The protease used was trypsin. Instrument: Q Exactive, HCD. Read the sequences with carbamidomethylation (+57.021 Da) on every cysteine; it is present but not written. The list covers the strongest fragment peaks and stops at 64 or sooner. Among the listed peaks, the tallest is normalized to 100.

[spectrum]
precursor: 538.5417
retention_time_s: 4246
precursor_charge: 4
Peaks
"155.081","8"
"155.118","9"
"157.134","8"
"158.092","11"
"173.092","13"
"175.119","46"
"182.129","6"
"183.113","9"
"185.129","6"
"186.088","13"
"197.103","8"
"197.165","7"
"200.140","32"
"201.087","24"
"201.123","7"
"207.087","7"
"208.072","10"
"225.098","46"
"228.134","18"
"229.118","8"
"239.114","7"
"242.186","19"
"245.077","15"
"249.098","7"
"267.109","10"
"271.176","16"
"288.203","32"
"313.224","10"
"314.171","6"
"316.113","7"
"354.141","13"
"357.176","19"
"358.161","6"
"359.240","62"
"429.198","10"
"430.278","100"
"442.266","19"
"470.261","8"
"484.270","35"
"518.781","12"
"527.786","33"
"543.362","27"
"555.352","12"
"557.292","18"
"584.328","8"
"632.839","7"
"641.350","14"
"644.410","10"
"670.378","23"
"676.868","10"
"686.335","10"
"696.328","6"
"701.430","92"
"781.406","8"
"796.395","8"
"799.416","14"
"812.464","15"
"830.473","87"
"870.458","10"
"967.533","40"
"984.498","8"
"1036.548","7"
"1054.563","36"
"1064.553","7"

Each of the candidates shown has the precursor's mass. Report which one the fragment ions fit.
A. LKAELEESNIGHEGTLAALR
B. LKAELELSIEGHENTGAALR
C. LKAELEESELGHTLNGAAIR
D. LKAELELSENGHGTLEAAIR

A, namely LKAELEESNIGHEGTLAALR.

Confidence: secure
Labelled peaks:
| m/z | ion |
|---|---|
| 175.119 | y1 |
| 288.203 | y2 |
| 359.240 | y3 |
| 430.278 | y4 |
| 543.362 | y5 |
| 644.410 | y6 |
| 701.430 | y7 |
| 830.473 | y8 |
| 967.533 | y9 |
| 484.270 | y9++ |
| 242.186 | b2 |
| 313.224 | b3 |
| 442.266 | b4 |
| 555.352 | b5 |
| 158.092 | y1-NH3 |
| 271.176 | y2-NH3 |
| 812.464 | y8-H2O |
| 157.134 | int. LA-CO |
| 173.092 | int. AE-CO |
| 185.129 | int. LA |
| 200.140 | int. KA |
| 201.087 | int. AE |
| 228.134 | int. NI |
| 239.114 | int. HE-CO |
| 249.098 | int. HE-H2O |
| 267.109 | int. HE |
| 314.171 | int. AEL |